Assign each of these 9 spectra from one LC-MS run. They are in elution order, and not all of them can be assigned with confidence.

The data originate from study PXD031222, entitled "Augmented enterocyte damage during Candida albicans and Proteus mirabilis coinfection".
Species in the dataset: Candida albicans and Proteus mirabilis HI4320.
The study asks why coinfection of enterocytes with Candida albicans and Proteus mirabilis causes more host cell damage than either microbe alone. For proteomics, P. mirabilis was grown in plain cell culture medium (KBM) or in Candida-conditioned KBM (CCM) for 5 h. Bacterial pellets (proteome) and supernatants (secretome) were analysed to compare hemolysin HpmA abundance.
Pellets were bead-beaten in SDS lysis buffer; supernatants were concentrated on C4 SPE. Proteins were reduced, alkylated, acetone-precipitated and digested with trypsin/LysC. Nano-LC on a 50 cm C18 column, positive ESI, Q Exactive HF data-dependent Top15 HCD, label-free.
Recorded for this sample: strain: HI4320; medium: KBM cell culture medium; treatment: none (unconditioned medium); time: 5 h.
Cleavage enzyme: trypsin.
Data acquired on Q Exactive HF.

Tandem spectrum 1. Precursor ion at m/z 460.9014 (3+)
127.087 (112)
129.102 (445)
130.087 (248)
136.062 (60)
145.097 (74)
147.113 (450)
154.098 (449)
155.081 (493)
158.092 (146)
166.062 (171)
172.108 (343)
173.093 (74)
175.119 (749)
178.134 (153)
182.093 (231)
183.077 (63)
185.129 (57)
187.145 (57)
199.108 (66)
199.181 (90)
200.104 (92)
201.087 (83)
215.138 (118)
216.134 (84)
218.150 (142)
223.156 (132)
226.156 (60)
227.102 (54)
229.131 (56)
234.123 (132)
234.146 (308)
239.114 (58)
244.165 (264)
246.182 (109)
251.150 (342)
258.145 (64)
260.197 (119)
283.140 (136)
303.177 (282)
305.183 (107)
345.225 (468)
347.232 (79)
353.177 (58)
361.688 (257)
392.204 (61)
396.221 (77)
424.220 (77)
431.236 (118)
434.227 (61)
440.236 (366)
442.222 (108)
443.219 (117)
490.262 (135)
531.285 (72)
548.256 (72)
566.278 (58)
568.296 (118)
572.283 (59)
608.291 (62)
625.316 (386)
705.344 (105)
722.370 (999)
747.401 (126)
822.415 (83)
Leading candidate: unidentified

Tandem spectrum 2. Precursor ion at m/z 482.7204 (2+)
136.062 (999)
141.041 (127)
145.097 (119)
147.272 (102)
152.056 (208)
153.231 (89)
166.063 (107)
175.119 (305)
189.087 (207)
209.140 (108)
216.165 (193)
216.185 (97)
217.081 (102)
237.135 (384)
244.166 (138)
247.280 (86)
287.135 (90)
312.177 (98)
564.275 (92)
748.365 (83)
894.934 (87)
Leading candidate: SESAADQTR
Confidence: very low, 30%
Assigned peaks: 175.119 [y1 +R]; 748.365 [y7]; 217.081 [b2 +SE]; 287.135 [y5-17^2]; 189.087 [a2]

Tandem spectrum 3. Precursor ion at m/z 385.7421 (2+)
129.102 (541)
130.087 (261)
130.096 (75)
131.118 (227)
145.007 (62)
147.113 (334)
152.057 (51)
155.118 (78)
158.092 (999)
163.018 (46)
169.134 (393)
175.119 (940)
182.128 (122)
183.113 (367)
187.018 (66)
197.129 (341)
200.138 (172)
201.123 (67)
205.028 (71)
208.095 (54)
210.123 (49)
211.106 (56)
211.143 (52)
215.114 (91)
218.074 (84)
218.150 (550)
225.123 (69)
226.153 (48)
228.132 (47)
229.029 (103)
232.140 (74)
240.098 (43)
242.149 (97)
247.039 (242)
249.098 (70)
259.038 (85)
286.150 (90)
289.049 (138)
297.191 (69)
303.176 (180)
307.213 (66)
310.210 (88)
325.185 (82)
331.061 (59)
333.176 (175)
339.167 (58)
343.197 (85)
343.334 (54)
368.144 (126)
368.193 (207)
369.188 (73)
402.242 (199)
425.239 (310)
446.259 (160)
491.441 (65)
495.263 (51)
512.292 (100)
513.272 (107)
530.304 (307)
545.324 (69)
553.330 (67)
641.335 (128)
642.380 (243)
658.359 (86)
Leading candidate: KPVLDAK
Confidence: high, 90%
PTMs: none
Calculated monoisotopic mass: 769.4698 Da
Error: -0.2 ppm
Backbone bonds with an ion: 6 of 6
Assigned peaks: 147.113 [y1 +K]; 218.150 [y2 +A]; 333.176 [y3 +D]; 446.259 [y4 +L]; 545.324 [y5 +V]; 642.380 [y6 +P]; 226.153 [b2 +KP]; 553.330 [b5 +VLD]; 129.102 [y1-18]; 130.087 [y1-17]; 200.138 [y2-18]; 201.123 [y2-17]; 307.213 [b3-18]; 211.143 [b4-17^2]

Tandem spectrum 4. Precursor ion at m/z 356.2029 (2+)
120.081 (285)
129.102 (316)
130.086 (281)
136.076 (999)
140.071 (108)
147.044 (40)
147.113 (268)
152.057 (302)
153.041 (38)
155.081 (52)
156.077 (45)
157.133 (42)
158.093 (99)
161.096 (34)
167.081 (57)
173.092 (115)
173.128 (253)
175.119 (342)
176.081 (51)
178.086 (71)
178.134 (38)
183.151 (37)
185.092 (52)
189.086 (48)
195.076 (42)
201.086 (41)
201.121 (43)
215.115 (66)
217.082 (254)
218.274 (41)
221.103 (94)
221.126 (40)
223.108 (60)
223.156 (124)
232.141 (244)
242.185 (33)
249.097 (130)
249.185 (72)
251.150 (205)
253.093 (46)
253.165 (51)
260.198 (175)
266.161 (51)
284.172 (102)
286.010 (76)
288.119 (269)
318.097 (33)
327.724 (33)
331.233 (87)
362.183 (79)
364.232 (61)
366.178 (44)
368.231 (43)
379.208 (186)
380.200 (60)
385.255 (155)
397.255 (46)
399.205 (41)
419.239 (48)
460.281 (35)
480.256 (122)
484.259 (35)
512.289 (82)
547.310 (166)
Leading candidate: not identified

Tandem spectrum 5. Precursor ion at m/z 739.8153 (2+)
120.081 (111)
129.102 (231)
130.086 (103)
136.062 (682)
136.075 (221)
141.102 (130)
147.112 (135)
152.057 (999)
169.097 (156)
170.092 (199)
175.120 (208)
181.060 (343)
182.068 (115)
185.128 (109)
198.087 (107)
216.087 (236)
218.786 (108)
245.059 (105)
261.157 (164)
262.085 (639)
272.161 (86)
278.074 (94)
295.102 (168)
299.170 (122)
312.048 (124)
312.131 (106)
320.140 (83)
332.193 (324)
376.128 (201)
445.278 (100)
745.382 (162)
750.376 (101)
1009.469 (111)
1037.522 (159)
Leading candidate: not identified

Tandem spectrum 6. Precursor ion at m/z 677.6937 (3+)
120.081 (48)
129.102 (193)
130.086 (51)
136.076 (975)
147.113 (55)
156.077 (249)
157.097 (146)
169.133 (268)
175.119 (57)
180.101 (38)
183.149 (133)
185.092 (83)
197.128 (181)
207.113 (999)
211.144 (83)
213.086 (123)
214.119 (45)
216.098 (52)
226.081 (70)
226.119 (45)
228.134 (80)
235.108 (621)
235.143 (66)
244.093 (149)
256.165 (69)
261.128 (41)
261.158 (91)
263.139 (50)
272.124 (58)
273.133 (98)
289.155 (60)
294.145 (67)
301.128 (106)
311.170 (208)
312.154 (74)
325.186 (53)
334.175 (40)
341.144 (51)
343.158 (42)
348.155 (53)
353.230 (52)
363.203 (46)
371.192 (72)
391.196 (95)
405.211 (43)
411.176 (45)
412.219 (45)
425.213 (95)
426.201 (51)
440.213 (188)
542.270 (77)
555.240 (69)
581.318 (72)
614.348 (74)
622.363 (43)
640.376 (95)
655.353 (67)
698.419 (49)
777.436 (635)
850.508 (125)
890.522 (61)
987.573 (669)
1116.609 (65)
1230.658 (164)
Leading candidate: unassigned

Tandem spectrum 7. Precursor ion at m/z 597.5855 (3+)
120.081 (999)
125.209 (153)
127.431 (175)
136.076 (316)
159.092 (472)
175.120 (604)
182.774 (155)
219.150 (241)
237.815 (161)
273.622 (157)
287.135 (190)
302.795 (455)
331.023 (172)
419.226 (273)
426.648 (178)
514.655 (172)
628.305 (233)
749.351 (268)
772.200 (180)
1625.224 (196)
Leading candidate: not identified

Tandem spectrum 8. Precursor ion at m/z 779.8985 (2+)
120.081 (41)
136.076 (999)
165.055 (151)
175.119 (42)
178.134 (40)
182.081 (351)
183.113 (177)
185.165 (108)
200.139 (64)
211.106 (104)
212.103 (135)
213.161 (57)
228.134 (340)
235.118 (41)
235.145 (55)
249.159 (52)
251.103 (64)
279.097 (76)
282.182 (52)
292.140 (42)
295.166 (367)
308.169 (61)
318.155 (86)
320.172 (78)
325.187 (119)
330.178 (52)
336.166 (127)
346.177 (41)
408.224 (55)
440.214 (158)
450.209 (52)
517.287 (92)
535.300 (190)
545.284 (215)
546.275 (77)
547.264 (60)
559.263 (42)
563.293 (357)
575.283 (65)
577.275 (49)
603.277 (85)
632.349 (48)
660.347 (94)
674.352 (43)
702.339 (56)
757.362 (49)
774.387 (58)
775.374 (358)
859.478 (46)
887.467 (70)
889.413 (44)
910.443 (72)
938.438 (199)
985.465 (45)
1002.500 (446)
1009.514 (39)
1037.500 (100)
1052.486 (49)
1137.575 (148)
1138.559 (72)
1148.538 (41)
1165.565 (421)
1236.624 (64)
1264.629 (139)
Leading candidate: no reliable match

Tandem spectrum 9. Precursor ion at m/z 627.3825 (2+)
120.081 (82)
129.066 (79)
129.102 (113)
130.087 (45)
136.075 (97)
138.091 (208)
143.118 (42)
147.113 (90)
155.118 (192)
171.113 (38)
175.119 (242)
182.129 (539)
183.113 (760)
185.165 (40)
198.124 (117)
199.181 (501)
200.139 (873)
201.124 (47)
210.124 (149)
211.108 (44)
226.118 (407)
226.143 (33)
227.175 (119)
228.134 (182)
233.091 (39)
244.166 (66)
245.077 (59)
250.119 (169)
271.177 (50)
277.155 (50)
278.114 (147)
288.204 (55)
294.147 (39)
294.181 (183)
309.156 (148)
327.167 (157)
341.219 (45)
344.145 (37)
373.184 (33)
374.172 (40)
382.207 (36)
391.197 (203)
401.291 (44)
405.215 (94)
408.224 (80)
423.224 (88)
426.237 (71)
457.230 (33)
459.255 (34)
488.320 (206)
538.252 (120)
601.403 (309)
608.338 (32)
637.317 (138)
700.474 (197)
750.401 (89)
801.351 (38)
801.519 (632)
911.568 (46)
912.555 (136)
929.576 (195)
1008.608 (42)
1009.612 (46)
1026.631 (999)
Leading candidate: none found